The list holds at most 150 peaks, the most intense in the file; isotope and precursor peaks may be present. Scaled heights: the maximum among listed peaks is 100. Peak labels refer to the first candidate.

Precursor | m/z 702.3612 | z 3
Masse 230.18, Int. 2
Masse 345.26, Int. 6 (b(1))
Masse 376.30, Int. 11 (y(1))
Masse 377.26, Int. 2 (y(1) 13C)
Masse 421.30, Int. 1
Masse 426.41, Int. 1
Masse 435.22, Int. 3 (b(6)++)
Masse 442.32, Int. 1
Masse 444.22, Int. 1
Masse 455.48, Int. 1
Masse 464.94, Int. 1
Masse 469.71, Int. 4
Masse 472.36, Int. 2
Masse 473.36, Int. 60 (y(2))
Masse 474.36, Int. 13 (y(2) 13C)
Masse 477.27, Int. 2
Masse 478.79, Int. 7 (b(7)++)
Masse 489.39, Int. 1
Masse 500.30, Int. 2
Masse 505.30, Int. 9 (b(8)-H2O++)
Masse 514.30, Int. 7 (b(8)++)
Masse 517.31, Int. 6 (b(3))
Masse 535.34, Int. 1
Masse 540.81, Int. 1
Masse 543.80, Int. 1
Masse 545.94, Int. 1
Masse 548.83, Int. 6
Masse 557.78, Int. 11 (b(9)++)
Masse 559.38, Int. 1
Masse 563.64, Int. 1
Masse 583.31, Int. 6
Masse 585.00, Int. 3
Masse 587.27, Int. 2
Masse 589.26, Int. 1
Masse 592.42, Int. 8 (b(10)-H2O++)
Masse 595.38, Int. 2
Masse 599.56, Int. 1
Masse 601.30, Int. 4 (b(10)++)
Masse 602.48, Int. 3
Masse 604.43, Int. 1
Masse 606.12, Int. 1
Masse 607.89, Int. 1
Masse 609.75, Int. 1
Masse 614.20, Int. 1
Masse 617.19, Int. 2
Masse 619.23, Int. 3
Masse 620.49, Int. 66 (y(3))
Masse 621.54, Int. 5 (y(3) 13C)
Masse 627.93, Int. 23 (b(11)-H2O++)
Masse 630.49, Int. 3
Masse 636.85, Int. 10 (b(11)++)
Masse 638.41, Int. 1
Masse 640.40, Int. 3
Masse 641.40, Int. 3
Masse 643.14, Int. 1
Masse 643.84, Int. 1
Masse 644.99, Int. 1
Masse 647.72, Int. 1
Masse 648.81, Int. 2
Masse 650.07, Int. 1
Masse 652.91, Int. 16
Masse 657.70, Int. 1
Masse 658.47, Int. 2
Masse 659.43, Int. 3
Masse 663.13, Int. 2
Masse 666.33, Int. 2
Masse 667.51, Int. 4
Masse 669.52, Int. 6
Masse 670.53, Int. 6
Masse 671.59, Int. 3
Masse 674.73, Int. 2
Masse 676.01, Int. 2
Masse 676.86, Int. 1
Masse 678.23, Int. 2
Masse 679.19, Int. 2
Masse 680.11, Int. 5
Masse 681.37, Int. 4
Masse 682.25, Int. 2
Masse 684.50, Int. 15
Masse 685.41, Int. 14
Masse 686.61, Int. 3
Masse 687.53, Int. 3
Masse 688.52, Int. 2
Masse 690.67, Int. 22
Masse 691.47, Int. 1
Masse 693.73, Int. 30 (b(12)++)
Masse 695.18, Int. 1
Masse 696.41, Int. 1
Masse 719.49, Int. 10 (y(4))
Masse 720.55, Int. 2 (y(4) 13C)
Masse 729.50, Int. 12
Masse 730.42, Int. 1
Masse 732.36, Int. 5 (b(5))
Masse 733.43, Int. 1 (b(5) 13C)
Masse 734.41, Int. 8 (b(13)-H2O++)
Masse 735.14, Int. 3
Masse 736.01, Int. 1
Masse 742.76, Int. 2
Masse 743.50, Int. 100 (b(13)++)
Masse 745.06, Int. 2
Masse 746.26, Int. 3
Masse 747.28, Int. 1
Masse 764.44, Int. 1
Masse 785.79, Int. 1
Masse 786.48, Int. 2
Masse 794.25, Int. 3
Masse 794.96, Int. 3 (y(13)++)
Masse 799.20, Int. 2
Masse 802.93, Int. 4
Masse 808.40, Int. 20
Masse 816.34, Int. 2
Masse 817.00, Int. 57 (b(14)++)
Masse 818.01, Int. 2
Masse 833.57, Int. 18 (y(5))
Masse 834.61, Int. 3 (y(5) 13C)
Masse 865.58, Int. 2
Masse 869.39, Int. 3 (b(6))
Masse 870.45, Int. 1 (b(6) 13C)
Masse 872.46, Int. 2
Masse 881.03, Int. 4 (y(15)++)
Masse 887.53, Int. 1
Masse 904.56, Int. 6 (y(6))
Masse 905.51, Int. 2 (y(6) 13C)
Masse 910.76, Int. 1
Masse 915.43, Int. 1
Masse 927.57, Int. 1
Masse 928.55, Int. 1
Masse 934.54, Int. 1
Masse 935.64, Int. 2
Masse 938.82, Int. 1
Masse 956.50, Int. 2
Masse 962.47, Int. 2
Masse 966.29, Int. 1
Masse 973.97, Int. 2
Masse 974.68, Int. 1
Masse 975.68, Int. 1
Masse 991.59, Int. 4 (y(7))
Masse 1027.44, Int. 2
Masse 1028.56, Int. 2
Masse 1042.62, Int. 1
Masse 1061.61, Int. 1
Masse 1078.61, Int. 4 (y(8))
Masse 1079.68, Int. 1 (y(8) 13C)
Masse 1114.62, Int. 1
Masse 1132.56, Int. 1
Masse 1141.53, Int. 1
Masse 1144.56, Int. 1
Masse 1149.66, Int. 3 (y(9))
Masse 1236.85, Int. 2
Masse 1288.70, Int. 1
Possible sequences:
- (+229.16)-N(+0.98)GDSQHSASSANVFPK(+229.16) | very strong
Modified residues: a TMT 6/10/11-plex tag on the N-terminus, deamidation on N1 and a TMT 6/10/11-plex tag on K16
Calculated monoisotopic mass: 2104.0591 Da
Mass error: +1.3 ppm
Intensity explained: 63%
Bonds covered: 13 of 15
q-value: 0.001
Source protein: Protein TASOR 2 (TASOR2, Q5VWN6)
Neutral mass: 2104.062 Da
Residues the ladder does not order: G2-D3, S4-Q5

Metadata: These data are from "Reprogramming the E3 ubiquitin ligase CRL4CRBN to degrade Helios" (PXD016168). Sample origin: Homo sapiens. The sample: run type: fraction series; strain: Jurkat; material: cells; health: T-cell acute lymphoblastic leukemia cell line; time: 4 hours; tmt channels: vehicle (DMSO) x3, ALV1 1 µM, ALV2 1 µM; fraction: 9. For digestion, trypsin was used. How were the spectra acquired? On Orbitrap Fusion Lumos, using CID. The fragment scans are low resolution (about ±0.5 m/z).